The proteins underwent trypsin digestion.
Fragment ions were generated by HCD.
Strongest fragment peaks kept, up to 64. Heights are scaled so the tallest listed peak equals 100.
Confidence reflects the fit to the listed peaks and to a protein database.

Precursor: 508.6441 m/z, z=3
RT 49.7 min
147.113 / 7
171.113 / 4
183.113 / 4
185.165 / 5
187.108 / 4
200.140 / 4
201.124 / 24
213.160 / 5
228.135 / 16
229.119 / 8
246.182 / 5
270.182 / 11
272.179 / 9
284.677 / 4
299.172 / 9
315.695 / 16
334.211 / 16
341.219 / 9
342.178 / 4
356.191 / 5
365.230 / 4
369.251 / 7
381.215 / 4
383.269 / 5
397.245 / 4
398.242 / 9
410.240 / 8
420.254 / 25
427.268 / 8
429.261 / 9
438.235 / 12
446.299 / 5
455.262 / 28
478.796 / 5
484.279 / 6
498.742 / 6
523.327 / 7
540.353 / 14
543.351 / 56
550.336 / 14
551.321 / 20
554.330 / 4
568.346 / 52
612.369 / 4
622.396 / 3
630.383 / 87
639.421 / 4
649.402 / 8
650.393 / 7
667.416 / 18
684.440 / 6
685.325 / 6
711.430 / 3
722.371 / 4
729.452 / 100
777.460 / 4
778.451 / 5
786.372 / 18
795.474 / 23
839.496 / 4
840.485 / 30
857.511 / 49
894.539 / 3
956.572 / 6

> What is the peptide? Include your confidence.
#1 LGQGVLVQVSPSLVK - almost certain

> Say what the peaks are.
147.113: y1, 171.113: b2, 183.113: internal SL-H2O, 185.165: internal VL-CO, 187.108: internal VS, 200.140: internal VQ-CO, 201.124: internal SL, 213.160: internal VL, 228.135: internal VQ, 246.182: y2, 270.182: internal GVL, 272.179: y5(2+), 299.172: b3, 315.695: y6(2+), 341.219: internal LVQ, 342.178: internal GQGV, 356.191: b4, 365.230: y7(2+), 369.251: internal GVLV, 397.245: internal PSLV, 398.242: internal QGVL, 420.254: y8-H2O(2+), 427.268: a5, 429.261: y8(2+), 438.235: b5-NH3, 446.299: y4, 455.262: b5, 478.796: y9(2+), 540.353: a6, 543.351: y5, 550.336: b6-H2O, 551.321: b6-NH3, 568.346: b6, 612.369: y6-H2O, 630.383: y6, 639.421: a7, 649.402: b7-H2O, 650.393: b7-NH3, 667.416: b7, 729.452: y7, 777.460: b8-H2O, 778.451: b8-NH3, 795.474: b8, 839.496: y8-H2O, 840.485: y8-NH3, 857.511: y8, 894.539: b9, 956.572: y9

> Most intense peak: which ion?
m/z 729.452 is due to y7, that is, the last 7 residues (VSPSLVK), charge 1+.

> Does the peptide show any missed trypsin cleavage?
None were missed.

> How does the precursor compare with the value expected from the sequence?
Since the calculated m/z is 508.6434, the error works out to +1.4 ppm.